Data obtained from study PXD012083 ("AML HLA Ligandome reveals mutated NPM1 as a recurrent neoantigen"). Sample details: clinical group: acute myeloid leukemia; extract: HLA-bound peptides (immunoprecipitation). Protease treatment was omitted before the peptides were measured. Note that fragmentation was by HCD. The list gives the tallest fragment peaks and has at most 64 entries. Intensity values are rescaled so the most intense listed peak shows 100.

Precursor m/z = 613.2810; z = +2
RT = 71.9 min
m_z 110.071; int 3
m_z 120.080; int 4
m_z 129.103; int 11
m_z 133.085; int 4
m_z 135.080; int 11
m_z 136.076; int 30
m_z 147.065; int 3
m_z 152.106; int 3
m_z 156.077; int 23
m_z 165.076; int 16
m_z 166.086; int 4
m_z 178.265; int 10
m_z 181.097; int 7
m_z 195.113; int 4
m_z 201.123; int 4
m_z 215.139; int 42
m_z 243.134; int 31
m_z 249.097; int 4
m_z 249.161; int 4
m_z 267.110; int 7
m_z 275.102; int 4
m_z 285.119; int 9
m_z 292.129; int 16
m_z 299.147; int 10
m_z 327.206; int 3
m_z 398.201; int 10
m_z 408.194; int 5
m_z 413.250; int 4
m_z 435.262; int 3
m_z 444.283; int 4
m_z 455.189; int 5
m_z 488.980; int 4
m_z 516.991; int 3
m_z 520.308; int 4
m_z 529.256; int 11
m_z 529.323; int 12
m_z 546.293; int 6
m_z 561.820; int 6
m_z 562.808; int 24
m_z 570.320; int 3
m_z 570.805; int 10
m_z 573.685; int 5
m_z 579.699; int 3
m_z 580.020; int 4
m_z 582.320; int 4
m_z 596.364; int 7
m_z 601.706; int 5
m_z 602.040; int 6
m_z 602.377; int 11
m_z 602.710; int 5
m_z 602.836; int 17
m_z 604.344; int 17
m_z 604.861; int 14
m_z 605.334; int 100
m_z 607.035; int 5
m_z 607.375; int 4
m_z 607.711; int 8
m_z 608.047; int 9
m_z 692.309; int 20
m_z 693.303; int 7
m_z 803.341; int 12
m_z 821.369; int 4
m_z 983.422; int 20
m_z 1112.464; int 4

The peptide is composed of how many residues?
9 amino acid residues.

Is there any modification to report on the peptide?
Nope.

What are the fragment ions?
Imm-H 110.07
Imm-Y 136.08
y1 156.08
a2 215.14
b2 243.13
y2-H2O 267.11
y2 285.12
y3 398.20
internal YML 408.19
internal YQY 455.19
y5 692.31
y6-NH3 803.34
y7 983.42
y8 1112.46

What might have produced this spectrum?
LEYQYMLEH - 99%

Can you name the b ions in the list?
b2.

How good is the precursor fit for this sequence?
By calculation the m/z is 613.2815, which means an error of -0.9 ppm.